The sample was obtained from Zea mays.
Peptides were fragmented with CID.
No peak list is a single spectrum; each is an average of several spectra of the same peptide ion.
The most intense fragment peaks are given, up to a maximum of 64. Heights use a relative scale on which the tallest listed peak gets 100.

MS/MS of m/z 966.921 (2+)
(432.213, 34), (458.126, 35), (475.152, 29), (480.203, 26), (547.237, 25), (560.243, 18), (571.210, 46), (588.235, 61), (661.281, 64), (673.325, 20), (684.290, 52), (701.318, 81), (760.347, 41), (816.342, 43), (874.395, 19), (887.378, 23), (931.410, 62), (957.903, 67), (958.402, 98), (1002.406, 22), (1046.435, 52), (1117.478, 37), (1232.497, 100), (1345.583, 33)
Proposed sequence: QDAC[Carbamidomethyl]LIDADGNVNDAGER [99%]
Modified residues: carbamidomethylation on C4 | Monoisotopic mass: 1931.8279 Da | Intensity explained: 98% | Bonds covered: 11 of 17
Matched peaks: y12 (1232.50), p-17(2+) (958.40), b6 (701.32), p-18(2+) (957.90), y6 (661.28), y9 (931.41), b5 (588.24), b6-17 (684.29), y10 (1046.44), b5-17 (571.21), b7 (816.34), y7 (760.35), y11 (1117.48), b4-17 (458.13), y4 (432.21), y13 (1345.58), b4 (475.15), y5 (547.24), b8 (887.38), b9 (1002.41), a6 (673.33), y8 (874.40), a5 (560.24)